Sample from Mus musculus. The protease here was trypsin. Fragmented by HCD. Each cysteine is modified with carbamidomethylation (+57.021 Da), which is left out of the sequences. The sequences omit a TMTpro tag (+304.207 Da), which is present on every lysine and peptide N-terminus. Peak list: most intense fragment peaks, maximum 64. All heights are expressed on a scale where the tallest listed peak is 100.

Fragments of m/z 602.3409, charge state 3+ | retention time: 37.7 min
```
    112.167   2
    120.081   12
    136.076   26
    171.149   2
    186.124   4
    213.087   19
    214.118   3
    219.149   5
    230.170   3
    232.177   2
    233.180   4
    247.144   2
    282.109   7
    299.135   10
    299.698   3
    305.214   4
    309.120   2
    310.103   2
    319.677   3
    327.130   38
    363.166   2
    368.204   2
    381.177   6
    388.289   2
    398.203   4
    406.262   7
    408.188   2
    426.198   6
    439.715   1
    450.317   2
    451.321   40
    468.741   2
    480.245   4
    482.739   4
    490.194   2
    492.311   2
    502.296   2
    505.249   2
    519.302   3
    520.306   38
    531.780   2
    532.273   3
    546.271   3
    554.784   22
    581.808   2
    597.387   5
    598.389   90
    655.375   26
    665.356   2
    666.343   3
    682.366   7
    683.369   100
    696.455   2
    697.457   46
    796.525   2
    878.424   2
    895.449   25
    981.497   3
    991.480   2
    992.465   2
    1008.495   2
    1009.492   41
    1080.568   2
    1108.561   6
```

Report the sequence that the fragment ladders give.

Precursor at m/z 602.3409 and 3+, hence neutral mass 1804.001 Da.

y ions, from the C-terminus, starting at water plus a proton (19.018):
y1 451.321: +432.303 = K(+304.21)
y2 598.389: +147.068 = F
y3 697.457: +99.068 = V
y4 796.525: +99.068 = V
MH+ minus the last y ion: 1008.48 = unidentified residues

The b-ion series, read from the N-terminus, with a start of 1.007 (one proton):
b1 406.262: +405.255 = T with the terminal +304.21
b2 520.306: +114.044 = N
b3 683.369: +163.063 = Y
b5 895.449: +212.080 = a gap, perhaps D + P
b6 1009.492: +114.043 = N
b7 1108.561: +99.069 = V
Going from the last b ion to the whole peptide (MH+ minus water): 678.44 = unidentified residues

That gives TNY[212.080]NVVFK; these steps do not settle the rest.

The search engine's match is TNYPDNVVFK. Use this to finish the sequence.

212.080: PD, 212.080 by calculation
The peptide's calculated mass is 1804.002 Da.

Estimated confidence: confident, 99%
Matched peaks: 120.081 imm. F | 136.076 imm. Y | 186.124 internal-NV-CO | 213.087 internal-PD | 214.118 internal-NV | 219.149 internal-VF-CO | 247.144 internal-VF | 299.698 y2++ | 305.214 cleaved tag | 327.130 internal-PDN | 406.262 b1 | 426.198 internal-PDNV | 451.321 y1 | 490.194 internal-NYPD | 492.311 a2 | 502.296 b2-H2O | 520.306 b2 | 598.389 y2 | 655.375 a3 | 665.356 b3-H2O | 666.343 b3-NH3 | 683.369 b3 | 697.457 y3 | 796.525 y4 | 878.424 b5-NH3 | 895.449 b5 | 981.497 a6 | 991.480 b6-H2O | 992.465 b6-NH3 | 1009.492 b6 | 1080.568 a7 | 1108.561 b7